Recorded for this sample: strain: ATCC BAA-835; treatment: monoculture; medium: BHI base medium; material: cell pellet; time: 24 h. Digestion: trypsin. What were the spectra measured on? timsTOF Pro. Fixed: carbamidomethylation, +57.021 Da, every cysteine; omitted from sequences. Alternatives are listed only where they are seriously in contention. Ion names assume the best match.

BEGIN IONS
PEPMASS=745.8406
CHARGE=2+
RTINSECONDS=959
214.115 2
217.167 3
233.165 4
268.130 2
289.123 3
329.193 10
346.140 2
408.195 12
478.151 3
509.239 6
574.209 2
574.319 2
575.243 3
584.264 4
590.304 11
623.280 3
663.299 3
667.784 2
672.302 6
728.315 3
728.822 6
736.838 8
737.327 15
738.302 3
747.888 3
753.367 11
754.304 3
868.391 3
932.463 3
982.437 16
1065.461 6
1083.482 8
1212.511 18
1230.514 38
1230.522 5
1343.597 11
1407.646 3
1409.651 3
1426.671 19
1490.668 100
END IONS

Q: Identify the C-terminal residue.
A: R = arginine.

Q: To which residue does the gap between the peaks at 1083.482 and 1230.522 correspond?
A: Subtraction gives 147.040, which matches the residue mass of methionine (M) with oxidation (147.035).

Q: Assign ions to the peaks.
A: [(329.193, "y3"), (590.304, "y5"), (753.367, "y6"), (868.391, "y7"), (982.437, "y8"), (1083.482, "y9"), (1230.522, "y10"), (1343.597, "y11"), (672.302, "y11^2"), (408.195, "b3"), (509.239, "b4"), (623.280, "b5"), (738.302, "b6"), (1065.461, "y9-18"), (1212.511, "y10-18"), (663.299, "y11-18^2"), (233.165, "a2"), (736.838, "parent-18^2"), (737.327, "parent-17^2"), (1490.668, "parent")]

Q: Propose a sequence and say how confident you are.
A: FIM(+15.99)TNDYNFGPR
How sure: almost certain
Close rivals: none close

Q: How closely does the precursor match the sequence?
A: m/z calculated: 745.8403. Resulting error: +0.4 ppm.